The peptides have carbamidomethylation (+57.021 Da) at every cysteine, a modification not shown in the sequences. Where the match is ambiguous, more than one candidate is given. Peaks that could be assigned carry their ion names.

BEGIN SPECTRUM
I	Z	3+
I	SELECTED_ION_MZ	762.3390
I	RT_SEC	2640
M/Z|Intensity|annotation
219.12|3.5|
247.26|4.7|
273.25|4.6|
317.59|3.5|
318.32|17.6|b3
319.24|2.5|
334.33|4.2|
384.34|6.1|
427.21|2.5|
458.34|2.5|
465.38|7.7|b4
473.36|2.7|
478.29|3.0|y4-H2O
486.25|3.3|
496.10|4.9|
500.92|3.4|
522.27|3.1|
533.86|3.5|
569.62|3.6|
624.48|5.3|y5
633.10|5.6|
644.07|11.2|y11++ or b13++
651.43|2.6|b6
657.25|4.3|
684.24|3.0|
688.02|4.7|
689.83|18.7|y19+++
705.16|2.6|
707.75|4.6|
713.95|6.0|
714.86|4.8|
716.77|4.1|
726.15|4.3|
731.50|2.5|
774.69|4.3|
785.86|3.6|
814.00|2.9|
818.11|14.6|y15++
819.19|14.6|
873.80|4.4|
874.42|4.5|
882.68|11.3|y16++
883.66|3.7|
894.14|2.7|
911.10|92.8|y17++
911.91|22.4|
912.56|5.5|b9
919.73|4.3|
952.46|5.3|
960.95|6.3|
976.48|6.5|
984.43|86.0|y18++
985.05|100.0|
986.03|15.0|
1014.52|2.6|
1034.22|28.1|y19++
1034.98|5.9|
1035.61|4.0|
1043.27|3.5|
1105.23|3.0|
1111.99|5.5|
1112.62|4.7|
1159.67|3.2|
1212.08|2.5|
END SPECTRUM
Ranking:
* FAVFGESSSSGTEM[Oxidation]NNKN[Deamidated]FSK (0.75)
* FAVFGESSSSGTEM[Oxidation]NN[Deamidated]KNFSK (0.05)
* FAVFGESSSSGTEM[Oxidation]N[Deamidated]NKNFSK (0.05)

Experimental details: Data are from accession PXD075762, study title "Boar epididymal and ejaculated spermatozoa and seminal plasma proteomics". The sample comes from Sus scrofa domesticus. Sample details: strain: Pietrain; material: ejaculated spermatozoa; health: mature fertile; fraction: gel band 16; extract: SDS extraction, SDS-PAGE in-gel tryptic digest. The protease used was trypsin. Mass spectrometer: LTQ Orbitrap Velos. Fragmentation method: CID. MS2 resolution: low (0.5 m/z tolerance).